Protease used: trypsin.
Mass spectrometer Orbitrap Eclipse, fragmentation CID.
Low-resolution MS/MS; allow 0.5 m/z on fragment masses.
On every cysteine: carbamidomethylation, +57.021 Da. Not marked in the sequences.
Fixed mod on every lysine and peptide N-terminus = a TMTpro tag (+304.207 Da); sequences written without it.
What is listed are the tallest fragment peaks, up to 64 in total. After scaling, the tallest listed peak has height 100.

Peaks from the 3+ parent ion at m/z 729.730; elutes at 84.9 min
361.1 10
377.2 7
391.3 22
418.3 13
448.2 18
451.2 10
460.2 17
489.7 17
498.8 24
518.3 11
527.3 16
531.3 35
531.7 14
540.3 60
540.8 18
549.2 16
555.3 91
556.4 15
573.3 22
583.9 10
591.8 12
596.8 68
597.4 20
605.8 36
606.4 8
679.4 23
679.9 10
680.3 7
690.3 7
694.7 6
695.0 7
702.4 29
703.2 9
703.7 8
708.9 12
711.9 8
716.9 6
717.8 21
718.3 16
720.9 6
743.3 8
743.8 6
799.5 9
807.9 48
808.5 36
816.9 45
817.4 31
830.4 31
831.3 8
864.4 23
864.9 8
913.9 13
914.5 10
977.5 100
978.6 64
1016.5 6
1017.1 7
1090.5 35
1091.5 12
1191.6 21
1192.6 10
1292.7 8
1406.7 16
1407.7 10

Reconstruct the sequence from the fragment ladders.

The 3+ precursor ion, m/z 729.730, has neutral mass 2186.168 Da.

Series: y; read from: C-terminus; start: water plus a proton (19.018):
y(n) 361.1: +342.1 = possibly R + W
y(n) 460.2: +99.1 = V
y(n) 573.3: +113.1 = L/I
y(n) 702.4: +129.1 = E
y(n) 830.4: +128.0 = Q
y(n) 977.5: +147.1 = F
y(n) 1090.5: +113.0 = L/I
y(n) 1191.6: +101.1 = T
y(n) 1292.7: +101.1 = T
y(n) 1406.7: +114.0 = N
From the final y ion to the whole peptide (MH+): 780.5 = a gap (residues unknown)

From a start of one proton (1.007), the b ions read from the N-terminal end:
b1 418.3: +417.3 = L/I with the terminal +304.21
b2 555.3: +137.0 = H

Joining the ladders at b 555.3 and y 1406.7: 226.2 = possibly E + P, or L/I + L/I

What the steps support is LH<226.2>NTTLFQELV<342.1>; they leave the rest open. Each L may be isoleucine.

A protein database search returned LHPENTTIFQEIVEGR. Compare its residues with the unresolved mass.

226.2 Da is PE, whose residues add up to 226.095.
342.1 Da is EGR, whose residues add up to 342.165.
Total: 2186.166 Da calculated, 2186.168 Da from the precursor.

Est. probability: 99%
Assigned peaks:
m/z 361.1: y3
m/z 391.3: b4^2
m/z 418.3: b1
m/z 448.2: b5^2
m/z 460.2: y4
m/z 489.7: y8^2 or b6-18^2
m/z 498.8: b6^2
m/z 527.3: a2
m/z 549.2: b7^2
m/z 555.3: b2
m/z 556.4: b2 iso1
m/z 573.3: y5
m/z 596.8: y10^2 or b8-18^2
m/z 605.8: b8^2
m/z 679.4: b9^2
m/z 695.0: y12-18^2
m/z 702.4: y6
m/z 703.2: y6 iso1
m/z 743.3: b10^2
m/z 807.9: b11^2
m/z 816.9: y14^2
m/z 830.4: y7
m/z 831.3: y7 iso1
m/z 864.4: b12^2
m/z 913.9: b13^2
m/z 977.5: y8
m/z 1090.5: y9
m/z 1091.5: y9 iso1
m/z 1191.6: y10
m/z 1192.6: y10 iso1
m/z 1292.7: y11
m/z 1406.7: y12
m/z 1407.7: y12 iso1